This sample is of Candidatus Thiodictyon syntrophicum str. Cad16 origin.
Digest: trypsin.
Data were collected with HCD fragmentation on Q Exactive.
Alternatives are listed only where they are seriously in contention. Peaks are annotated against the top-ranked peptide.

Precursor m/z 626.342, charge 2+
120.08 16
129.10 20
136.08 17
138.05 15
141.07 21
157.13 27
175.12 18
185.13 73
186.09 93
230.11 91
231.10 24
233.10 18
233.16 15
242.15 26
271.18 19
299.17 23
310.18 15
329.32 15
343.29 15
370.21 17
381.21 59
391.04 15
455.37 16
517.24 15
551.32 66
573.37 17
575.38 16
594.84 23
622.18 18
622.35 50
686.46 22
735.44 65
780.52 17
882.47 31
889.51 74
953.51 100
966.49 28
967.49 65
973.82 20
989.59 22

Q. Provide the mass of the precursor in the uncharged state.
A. Take the m/z, subtract 1.00728, multiply what remains by 2, and you get 1250.669 Da.

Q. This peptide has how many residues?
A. A total of 13 residues.

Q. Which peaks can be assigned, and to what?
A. [(310.18, "y2 +YK"), (381.21, "y3 +A"), (551.32, "y5 +GI"), (622.35, "y6 +A"), (735.44, "y7 +L"), (882.47, "y8 +M(ox)"), (953.51, "y9 +A"), (186.09, "b3 +GGA"), (299.17, "b4 +L"), (370.21, "b5 +A"), (517.24, "b6 +M(ox)"), (129.10, "y1-H2O"), (889.51, "y9-CH4SO"), (271.18, "a4"), (157.13, "internal-AL-CO"), (185.13, "internal-AL"), (242.15, "internal-GAL"), (136.08, "imm(Y)")]

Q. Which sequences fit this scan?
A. GGALAM(ox)LAGIAYK
Estimated confidence: secure
Could also be: -

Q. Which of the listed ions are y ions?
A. y2, y3, y5, y6, y7, y8 and y9.